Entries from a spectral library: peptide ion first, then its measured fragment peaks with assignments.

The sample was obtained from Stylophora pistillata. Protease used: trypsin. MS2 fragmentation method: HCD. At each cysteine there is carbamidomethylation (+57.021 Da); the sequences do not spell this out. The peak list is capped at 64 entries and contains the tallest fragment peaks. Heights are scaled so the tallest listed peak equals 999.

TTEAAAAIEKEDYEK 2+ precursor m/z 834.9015
Mz 126.031 Int 114 | Mz 129.102 Int 328 = y1-H2O | Mz 130.086 Int 281 = y1-NH3 | Mz 136.075 Int 111 = Imm-Y | Mz 147.112 Int 331 = y1 | Mz 157.097 Int 91 | Mz 175.105 Int 170 = a2 | Mz 185.092 Int 347 = b2-H2O
Mz 201.087 Int 88 = int. EA | Mz 203.103 Int 334 = b2 | Mz 226.118 Int 84 | Mz 258.145 Int 108 = y2-H2O | Mz 272.123 Int 126 = int. EAA | Mz 276.155 Int 125 = y2 | Mz 302.134 Int 112 = int. TEA | Mz 314.134 Int 354 = b3-H2O
Mz 332.145 Int 239 = b3 | Mz 348.158 Int 91 | Mz 385.167 Int 194 = b4-H2O | Mz 403.182 Int 321 = b4 | Mz 429.198 Int 89 | Mz 435.186 Int 97 | Mz 438.195 Int 182 | Mz 439.218 Int 220 = y3
Mz 456.206 Int 284 = b5-H2O | Mz 474.217 Int 190 = b5 | Mz 506.260 Int 92 | Mz 509.237 Int 163 | Mz 527.247 Int 233 = b6-H2O | Mz 545.259 Int 204 = b6 | Mz 554.247 Int 180 = y4 | Mz 567.803 Int 87
Mz 580.271 Int 125 | Mz 598.287 Int 236 | Mz 616.293 Int 188 = b7 | Mz 633.810 Int 145 = y11++ | Mz 669.333 Int 292 = y12++ | Mz 683.288 Int 176 = y5 | Mz 724.848 Int 133 = y13-H2O++ | Mz 733.853 Int 367 = y13++
Mz 784.378 Int 145 = y14++ | Mz 802.424 Int 167 | Mz 802.908 Int 100 | Mz 811.385 Int 305 = y6 | Mz 817.378 Int 85 | Mz 825.900 Int 251 = precursor-H2O++ | Mz 922.417 Int 94 = y7-H2O | Mz 940.428 Int 516 = y7
Mz 1049.479 Int 86 | Mz 1053.508 Int 660 = y8 | Mz 1072.495 Int 192 | Mz 1115.553 Int 87 = b11 | Mz 1118.523 Int 158 | Mz 1124.547 Int 988 = y9 | Mz 1133.591 Int 237 | Mz 1134.598 Int 516
Mz 1177.561 Int 89 = y10-H2O | Mz 1195.584 Int 999 = y10 | Mz 1230.580 Int 172 = b12 | Mz 1266.620 Int 618 = y11 | Mz 1337.654 Int 376 = y12 | Mz 1338.675 Int 122 | Mz 1466.688 Int 227 = y13 | Mz 1522.681 Int 109 = b14
How sure: very strong

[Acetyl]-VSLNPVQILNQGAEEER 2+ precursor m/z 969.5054
Mz 120.081 Int 182 | Mz 126.949 Int 89 | Mz 129.102 Int 120 | Mz 136.075 Int 121 | Mz 169.133 Int 216 = int. PV-CO | Mz 173.128 Int 131 | Mz 175.119 Int 223 = y1 | Mz 183.149 Int 121
Mz 190.053 Int 322 | Mz 197.128 Int 180 = int. PV | Mz 201.124 Int 211 = a2 | Mz 213.086 Int 88 | Mz 228.133 Int 117 = int. LN | Mz 229.117 Int 278 = b2 | Mz 259.092 Int 375 = int. EE | Mz 296.195 Int 114
Mz 303.378 Int 116 | Mz 304.162 Int 166 = y2 | Mz 311.171 Int 89 = int. NPV | Mz 315.165 Int 372 = int. SLN | Mz 319.095 Int 189 | Mz 324.191 Int 319 = b3-H2O | Mz 325.186 Int 411 = int. LNP | Mz 326.171 Int 137
Mz 342.201 Int 253 = b3 | Mz 372.175 Int 211 | Mz 432.218 Int 133 | Mz 433.204 Int 140 = y3 | Mz 438.274 Int 167 | Mz 439.228 Int 91 = int. NPVQ | Mz 448.137 Int 424 | Mz 456.242 Int 186 = b4
Mz 553.296 Int 94 = b5 | Mz 561.222 Int 53 | Mz 562.245 Int 137 = y4 | Mz 635.335 Int 122 = b6-NH3 | Mz 678.346 Int 108 | Mz 679.325 Int 269 | Mz 680.337 Int 162 | Mz 690.302 Int 379 = y6
Mz 741.878 Int 159 = y13++ | Mz 762.930 Int 419 | Mz 763.430 Int 517 | Mz 794.355 Int 51 | Mz 818.361 Int 194 = y7 | Mz 893.501 Int 102 = b8 | Mz 907.490 Int 119 | Mz 921.447 Int 120
Mz 932.404 Int 583 = y8 | Mz 1034.518 Int 142 | Mz 1045.488 Int 795 = y9 | Mz 1145.519 Int 107 | Mz 1158.576 Int 515 = y10 | Mz 1163.570 Int 198 | Mz 1207.625 Int 104 | Mz 1269.596 Int 166 = y11-NH3
Mz 1286.628 Int 546 = y11 | Mz 1287.612 Int 138 | Mz 1355.626 Int 104 | Mz 1359.689 Int 930 | Mz 1385.683 Int 106 | Mz 1465.701 Int 87 | Mz 1482.753 Int 999 = y13 | Mz 1596.796 Int 171 = y14
How sure: very strong

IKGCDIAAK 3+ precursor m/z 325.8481
Mz 127.201 Int 24 | Mz 129.102 Int 999 = y1-H2O | Mz 130.086 Int 359 = y1-NH3 | Mz 136.076 Int 33 | Mz 143.082 Int 31 = int. AA | Mz 145.098 Int 19 = y3++ | Mz 147.113 Int 652 = y1 | Mz 163.133 Int 55
Mz 175.119 Int 33 | Mz 197.165 Int 19 | Mz 200.140 Int 87 = y2-H2O | Mz 201.124 Int 91 = y2-NH3 | Mz 214.119 Int 18 | Mz 216.127 Int 34 | Mz 218.060 Int 30 = int. GC | Mz 218.150 Int 395 = y2
Mz 228.138 Int 18 | Mz 229.134 Int 17 | Mz 242.077 Int 24 | Mz 242.128 Int 23 | Mz 242.186 Int 92 = b2 | Mz 251.643 Int 31 | Mz 276.164 Int 20 | Mz 287.636 Int 75 = b5++
Mz 289.187 Int 630 = y3 | Mz 303.435 Int 50 | Mz 321.670 Int 19 | Mz 330.181 Int 92 | Mz 333.087 Int 86 = int. GCD | Mz 343.999 Int 24 | Mz 345.223 Int 23 | Mz 374.147 Int 56
Mz 402.274 Int 107 = y4 | Mz 418.177 Int 18 | Mz 422.721 Int 25 = y8-H2O++ | Mz 423.212 Int 117 = y8-NH3++ | Mz 431.726 Int 243 = y8++ | Mz 443.169 Int 34 | Mz 459.240 Int 58 = b4 | Mz 460.250 Int 28
Mz 461.183 Int 167 = int. KGCD | Mz 483.256 Int 24 | Mz 489.181 Int 62 | Mz 517.212 Int 23 | Mz 517.300 Int 76 = y5 | Mz 528.261 Int 22 | Mz 546.268 Int 99 = a5 | Mz 557.243 Int 18 = b5-NH3
Mz 574.266 Int 456 = b5 | Mz 645.300 Int 34 | Mz 677.329 Int 21 = y6 | Mz 716.338 Int 30 = y7-H2O | Mz 734.352 Int 154 = y7
How sure: very strong

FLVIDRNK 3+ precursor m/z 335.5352
Mz 120.081 Int 999 = Imm-F | Mz 127.050 Int 15 | Mz 127.165 Int 14 | Mz 127.189 Int 28 | Mz 129.102 Int 436 = y1-H2O | Mz 130.086 Int 77 = y1-NH3 | Mz 136.076 Int 169 | Mz 143.118 Int 24
Mz 147.112 Int 102 = y1 | Mz 149.022 Int 14 | Mz 157.134 Int 83 | Mz 175.119 Int 177 | Mz 185.129 Int 16 | Mz 185.165 Int 349 = int. LV-CO | Mz 197.166 Int 14 | Mz 199.180 Int 17
Mz 203.104 Int 16 | Mz 206.649 Int 16 | Mz 213.159 Int 135 = int. LV | Mz 224.999 Int 54 | Mz 226.118 Int 49 | Mz 233.165 Int 203 = a2 | Mz 241.645 Int 16 | Mz 242.186 Int 21
Mz 245.130 Int 15 | Mz 252.995 Int 17 | Mz 260.197 Int 44 | Mz 261.159 Int 17 = b2 | Mz 266.646 Int 80 = y4++ | Mz 290.147 Int 56 | Mz 303.214 Int 17 | Mz 303.404 Int 214
Mz 314.675 Int 17 = y5-NH3++ | Mz 322.026 Int 115 | Mz 323.189 Int 168 = y5++ | Mz 372.721 Int 132 = b6++ | Mz 375.234 Int 15 | Mz 401.286 Int 17 | Mz 401.732 Int 85 | Mz 402.226 Int 74
Mz 418.241 Int 88 | Mz 429.263 Int 48 = y7++ | Mz 444.317 Int 24 | Mz 500.356 Int 62 | Mz 515.259 Int 19 = y4-NH3 | Mz 532.284 Int 347 = y4 | Mz 557.401 Int 18 | Mz 563.369 Int 19
Mz 628.342 Int 25 = y5-NH3 | Mz 645.369 Int 345 = y5 | Mz 666.384 Int 17 | Mz 744.436 Int 20 = b6
How sure: very strong

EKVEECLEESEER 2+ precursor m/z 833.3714
Mz 126.935 Int 68 | Mz 129.102 Int 594 | Mz 136.075 Int 84 | Mz 159.092 Int 30 | Mz 175.119 Int 271 = y1 | Mz 185.092 Int 37 | Mz 198.414 Int 34 | Mz 216.098 Int 79
Mz 222.123 Int 109 | Mz 240.134 Int 737 = b2-H2O | Mz 256.165 Int 42 | Mz 258.144 Int 130 = b2 | Mz 260.124 Int 275 | Mz 303.429 Int 76 | Mz 304.161 Int 217 = y2 | Mz 321.191 Int 112
Mz 339.203 Int 182 = b3-H2O | Mz 351.169 Int 34 | Mz 357.214 Int 426 = b3 | Mz 358.160 Int 31 = int. VEE | Mz 369.179 Int 36 | Mz 433.203 Int 30 = y3 | Mz 467.242 Int 33 | Mz 468.243 Int 90 = b4-H2O
Mz 486.255 Int 90 = b4 | Mz 520.236 Int 193 = y4 | Mz 589.327 Int 36 | Mz 597.286 Int 32 = b5-H2O | Mz 615.297 Int 41 = b5 | Mz 649.280 Int 203 = y5 | Mz 757.316 Int 30 = b6-H2O | Mz 760.300 Int 31
Mz 768.846 Int 218 = y12++ | Mz 769.376 Int 108 | Mz 772.363 Int 36 | Mz 774.849 Int 30 | Mz 778.323 Int 346 = y6 | Mz 783.855 Int 282 | Mz 788.370 Int 96 | Mz 793.363 Int 31
Mz 801.419 Int 48 | Mz 815.344 Int 165 | Mz 824.362 Int 999 = precursor-H2O++ | Mz 869.489 Int 57 | Mz 870.467 Int 32 | Mz 891.405 Int 264 = y7 | Mz 933.477 Int 68 | Mz 940.367 Int 359
Mz 999.435 Int 37 = b8-H2O | Mz 1051.437 Int 507 = y8 | Mz 1100.406 Int 129 | Mz 1159.499 Int 38 | Mz 1162.460 Int 77 = y9-H2O | Mz 1180.478 Int 598 = y9 | Mz 1215.421 Int 39 | Mz 1272.437 Int 98
Mz 1273.469 Int 31 | Mz 1291.515 Int 128 = y10-H2O | Mz 1309.522 Int 996 = y10 | Mz 1359.474 Int 102 | Mz 1361.479 Int 39 | Mz 1369.539 Int 39 | Mz 1408.220 Int 30 | Mz 1408.588 Int 842 = y11
How sure: very strong